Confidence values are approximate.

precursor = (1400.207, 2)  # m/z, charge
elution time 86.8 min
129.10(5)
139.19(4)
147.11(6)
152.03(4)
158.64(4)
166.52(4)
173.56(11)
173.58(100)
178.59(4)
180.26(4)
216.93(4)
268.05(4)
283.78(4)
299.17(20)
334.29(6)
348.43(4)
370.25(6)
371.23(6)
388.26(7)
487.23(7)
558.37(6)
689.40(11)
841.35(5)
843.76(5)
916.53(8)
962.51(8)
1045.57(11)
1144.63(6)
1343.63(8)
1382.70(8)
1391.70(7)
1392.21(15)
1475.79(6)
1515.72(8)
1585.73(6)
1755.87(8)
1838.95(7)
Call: LGQIVADAGHSFQEMAVEGGIMGIQIK
Confidence in the match: 90%
Modifications: none
Theoretical neutral mass: 2798.4095 Da
Bond coverage: 9 of 26
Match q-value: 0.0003
From protein: P2X purinoceptor 4 (P2rx4, Q9JJX6)
Protein's organism: Mus musculus
Measured neutral mass: 2798.399 Da
Stretches of unproven order: L1-Q3, I4-H10, S11-A16, G19-I21, G23-I24, Q25-I26
Fragment matches: {"b3": 299.17, "y6": 689.40, "y10": 1045.57, "b10": 962.51, "y9": 916.53, "y3": 388.26, "p-NH3²⁺": 1391.70, "y1": 147.11, "y3-NH3": 371.23, "y3-H2O": 370.25, "y5": 558.37, "y11": 1144.63, "y1-H2O": 129.10}

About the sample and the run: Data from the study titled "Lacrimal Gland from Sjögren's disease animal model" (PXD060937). Sample from Mus musculus. Lacrimal glands lysed in 8 M urea buffer, sonicated; 200 µg protein digested with trypsin/Lys-C on S-Trap; nanoLC (C18, 120 min gradient) on Orbitrap Fusion, DDA top-20 HCD, label-free quantitation. Sample details: material: lacrimal gland; strain: BALB/c; health: healthy control; time: 38 weeks of age; extract: urea lysate, S-Trap tryptic digest. The digesting enzyme was trypsin. Peptides were fragmented with HCD and the spectra were recorded on Orbitrap Fusion ETD.